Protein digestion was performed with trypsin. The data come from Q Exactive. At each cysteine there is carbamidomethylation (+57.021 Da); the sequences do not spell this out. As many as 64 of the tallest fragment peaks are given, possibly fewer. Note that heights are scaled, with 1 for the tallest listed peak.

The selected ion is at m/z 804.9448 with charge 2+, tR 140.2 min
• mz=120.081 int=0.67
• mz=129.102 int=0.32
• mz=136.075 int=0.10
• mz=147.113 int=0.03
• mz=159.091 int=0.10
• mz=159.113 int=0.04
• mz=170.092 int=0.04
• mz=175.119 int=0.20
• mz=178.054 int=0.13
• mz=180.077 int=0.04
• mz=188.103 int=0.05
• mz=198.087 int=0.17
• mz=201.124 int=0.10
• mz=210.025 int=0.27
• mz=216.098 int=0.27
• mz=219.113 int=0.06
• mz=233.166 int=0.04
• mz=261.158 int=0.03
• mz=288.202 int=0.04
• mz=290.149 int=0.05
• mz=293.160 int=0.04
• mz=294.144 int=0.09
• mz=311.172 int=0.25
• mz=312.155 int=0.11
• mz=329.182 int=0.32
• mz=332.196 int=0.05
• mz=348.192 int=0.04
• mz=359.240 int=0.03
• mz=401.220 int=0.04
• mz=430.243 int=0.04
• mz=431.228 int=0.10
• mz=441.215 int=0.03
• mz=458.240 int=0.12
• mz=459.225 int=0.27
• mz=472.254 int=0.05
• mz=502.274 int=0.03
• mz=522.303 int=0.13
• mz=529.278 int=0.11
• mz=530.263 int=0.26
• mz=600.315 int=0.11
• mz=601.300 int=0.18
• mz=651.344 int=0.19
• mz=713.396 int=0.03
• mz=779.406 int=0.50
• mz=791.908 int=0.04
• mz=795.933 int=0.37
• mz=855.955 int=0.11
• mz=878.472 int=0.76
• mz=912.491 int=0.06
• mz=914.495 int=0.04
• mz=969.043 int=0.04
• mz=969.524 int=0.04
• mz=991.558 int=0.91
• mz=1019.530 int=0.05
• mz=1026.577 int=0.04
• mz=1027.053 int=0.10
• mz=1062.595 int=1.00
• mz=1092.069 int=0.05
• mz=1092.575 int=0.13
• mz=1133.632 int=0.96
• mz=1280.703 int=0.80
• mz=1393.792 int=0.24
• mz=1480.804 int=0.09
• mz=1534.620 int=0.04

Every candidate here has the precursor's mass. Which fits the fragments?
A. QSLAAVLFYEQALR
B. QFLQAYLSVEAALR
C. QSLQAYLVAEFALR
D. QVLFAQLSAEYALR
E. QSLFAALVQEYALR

Candidate E. How many b and y ions does each candidate match? 9 for A, 4 for B, 8 for C, 6 for D and 15 for E.

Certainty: 0.99
Peak labels:
| m/z | ion |
|---|---|
| 175.12 | y1 |
| 288.20 | y2 |
| 359.24 | y3 |
| 522.30 | y4 |
| 651.34 | y5 |
| 779.41 | y6 |
| 878.47 | y7 |
| 991.56 | y8 |
| 1062.60 | y9 |
| 1133.63 | y10 |
| 1280.70 | y11 |
| 1393.79 | y12 |
| 1480.80 | y13 |
| 216.10 | b2 |
| 329.18 | b3 |
| 431.23 | y7-17^2 |
| 198.09 | b2-18 |
| 311.17 | b3-18 |
| 312.16 | b3-17 |
| 458.24 | b4-18 |
| 459.23 | b4-17 |
| 529.28 | b5-18 |
| 530.26 | b5-17 |
| 600.32 | b6-18 |
| 601.30 | b6-17 |
| 713.40 | b7-18 |
| 188.10 | a2 |
| 795.93 | p-18^2 |
| 201.12 | internal SL |
| 219.11 | internal FA |
| 233.17 | internal LF-28 |
| 261.16 | internal LF |
| 290.15 | internal FAA |
| 332.20 | internal LFA |
| 348.19 | internal SLF |
| 120.08 | imm. F |
| 136.08 | imm. Y |